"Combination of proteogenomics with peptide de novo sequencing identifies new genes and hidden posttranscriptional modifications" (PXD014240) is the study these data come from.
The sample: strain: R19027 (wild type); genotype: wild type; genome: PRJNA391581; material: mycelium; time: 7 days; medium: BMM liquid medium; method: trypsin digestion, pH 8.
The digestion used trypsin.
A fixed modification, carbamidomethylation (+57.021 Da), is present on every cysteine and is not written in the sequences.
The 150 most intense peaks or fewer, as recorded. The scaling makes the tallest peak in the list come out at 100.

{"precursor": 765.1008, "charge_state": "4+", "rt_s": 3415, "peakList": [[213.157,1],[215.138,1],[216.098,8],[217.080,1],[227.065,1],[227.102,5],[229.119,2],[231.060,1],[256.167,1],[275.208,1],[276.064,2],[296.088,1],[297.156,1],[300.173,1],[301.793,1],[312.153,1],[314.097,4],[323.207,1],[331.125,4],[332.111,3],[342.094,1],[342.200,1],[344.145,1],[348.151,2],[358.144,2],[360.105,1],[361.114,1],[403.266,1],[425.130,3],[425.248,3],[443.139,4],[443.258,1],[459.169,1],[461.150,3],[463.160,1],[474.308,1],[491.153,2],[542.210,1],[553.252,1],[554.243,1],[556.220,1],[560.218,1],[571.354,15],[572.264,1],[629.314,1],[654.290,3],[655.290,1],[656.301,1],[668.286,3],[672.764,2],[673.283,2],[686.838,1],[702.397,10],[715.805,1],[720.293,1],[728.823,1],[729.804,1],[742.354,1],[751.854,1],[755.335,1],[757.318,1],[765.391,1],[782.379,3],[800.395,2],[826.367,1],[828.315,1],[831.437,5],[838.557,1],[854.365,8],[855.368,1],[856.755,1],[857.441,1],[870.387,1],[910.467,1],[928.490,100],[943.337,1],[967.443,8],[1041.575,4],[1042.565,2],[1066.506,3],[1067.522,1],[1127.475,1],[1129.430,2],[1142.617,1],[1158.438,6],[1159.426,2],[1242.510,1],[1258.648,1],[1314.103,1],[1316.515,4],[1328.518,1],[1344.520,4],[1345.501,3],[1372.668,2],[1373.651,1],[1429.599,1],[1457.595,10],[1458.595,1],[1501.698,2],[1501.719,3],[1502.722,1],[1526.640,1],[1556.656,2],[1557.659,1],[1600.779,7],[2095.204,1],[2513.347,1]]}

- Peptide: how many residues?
  Residue count: 27.

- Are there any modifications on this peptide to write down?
  No, nothing to report.

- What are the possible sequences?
  SQDCPPKDDDWLVEDDTLPEMPAGAKK
Certainty: confident

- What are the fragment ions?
  215.138 [int(TL)]; 216.098 [b2]; 217.080 [int(DT)]; 227.102 [int(PE)]; 229.119 [int(VE)]; 231.060 [int(DD)]; 275.208 [y2]; 276.064 [int(DC)]; 297.156 [int(PAGA)]; 300.173 [int(WL)]; 314.097 [b3-NH3]; 323.207 [int(PPK)]; 331.125 [b3]; 332.111 [int(DDT)]; 342.094 [int(EDD-H2O)]; 342.200 [int(LVE)]; 344.145 [int(VED)]; 358.144 [int(PEM)]; 360.105 [int(EDD)]; 403.266 [y4]; 425.248 [int(PAGAK)]; 459.169 [int(VEDD)]; 461.150 [int(EDDT)]; 463.160 [a4]; 474.308 [y5]; 491.153 [b4]; 571.354 [y6]; 668.286 [int(PPKDDD)]; 672.764 [b11++]; 686.838 [y13++]; 702.397 [y7]; 720.293 [b12-H2O++]; 742.354 [y14-H2O++]; 757.318 [int(PKDDDW)]; 831.437 [y8]; 857.441 [y16++]; 928.490 [y9]; 1041.575 [y10]; 1142.617 [y11]; 1158.438 [b10]; 1316.515 [a11]; 1344.520 [b11]; 1372.668 [y13]; 1429.599 [a12]; 1457.595 [b12]; 1458.595 [b12 isotope]; 1501.719 [y14]; 1502.722 [y14 isotope]; 1556.656 [b13]; 1557.659 [b13 isotope]; 1600.779 [y15]

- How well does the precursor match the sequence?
  The m/z calculates to 765.1009, so the error is -0.1 ppm.

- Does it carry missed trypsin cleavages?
  2 in total, after K7 and K26.